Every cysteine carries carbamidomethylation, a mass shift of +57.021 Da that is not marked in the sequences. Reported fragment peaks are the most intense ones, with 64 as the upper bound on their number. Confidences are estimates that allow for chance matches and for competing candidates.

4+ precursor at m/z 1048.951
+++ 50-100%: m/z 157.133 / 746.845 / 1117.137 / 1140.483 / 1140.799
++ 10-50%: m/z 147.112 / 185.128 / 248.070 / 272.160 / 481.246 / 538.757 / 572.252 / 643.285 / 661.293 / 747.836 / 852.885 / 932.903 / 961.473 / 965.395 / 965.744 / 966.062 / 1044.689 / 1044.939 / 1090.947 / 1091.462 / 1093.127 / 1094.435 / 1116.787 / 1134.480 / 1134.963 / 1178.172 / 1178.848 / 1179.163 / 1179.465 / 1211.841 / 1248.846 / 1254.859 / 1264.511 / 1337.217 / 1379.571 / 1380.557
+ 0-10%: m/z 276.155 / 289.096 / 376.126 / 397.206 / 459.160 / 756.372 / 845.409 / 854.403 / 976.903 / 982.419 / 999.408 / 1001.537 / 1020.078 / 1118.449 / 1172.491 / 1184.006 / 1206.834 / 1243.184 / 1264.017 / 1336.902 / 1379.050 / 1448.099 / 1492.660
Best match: ALSCQTLAAGYYHTECVSGCVCPDGLMDDGRGGCVVEK
Match confidence: confident
Next best: nothing close
PTMs: only the fixed ones
Formula: C171H270N50O61S6
Calculated mass: 4191.7887 Da
Protein's organism: Homo sapiens
Order not fixed by the main ion series: A1-L2, C4-Q5, G10-Y12, T14-E15, G19-C20, P23-D24, L26-D28, G30-V36
Peak assignments:
147.112  y1
157.133  a2
185.128  b2
248.070  int. SC
272.160  b3
276.155  y2
289.096  int. CQ
376.126  int. SCQ
481.246  y9²⁺
538.757  y10²⁺
643.285  b6-H2O
661.293  b6
746.845  y14²⁺
756.372  b7-H2O
845.409  b8
852.885  y16²⁺
932.903  y17²⁺
961.473  y9
965.395  y26³⁺
982.419  y18²⁺
1044.689  precursor-NH3⁴⁺
1044.939  precursor-NH3⁴⁺ iso1
1090.947  y20²⁺
1093.127  y29³⁺
1116.787  y30³⁺
1134.480  y21²⁺
1140.483  y31³⁺
1178.172  y32³⁺
1184.006  y22²⁺
1211.841  y33³⁺
1264.017  y23²⁺
1264.511  y23²⁺ iso1
1336.902  y36³⁺
1379.050  y25²⁺
1379.571  b25²⁺
1492.660  y14

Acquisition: Derived from Homo sapiens. Conditions of this sample: material: colorectal tissue, microdissected cells (FFPE); clinical group: normal mucosa. Digestion was done with trypsin. The method of fragmentation was HCD.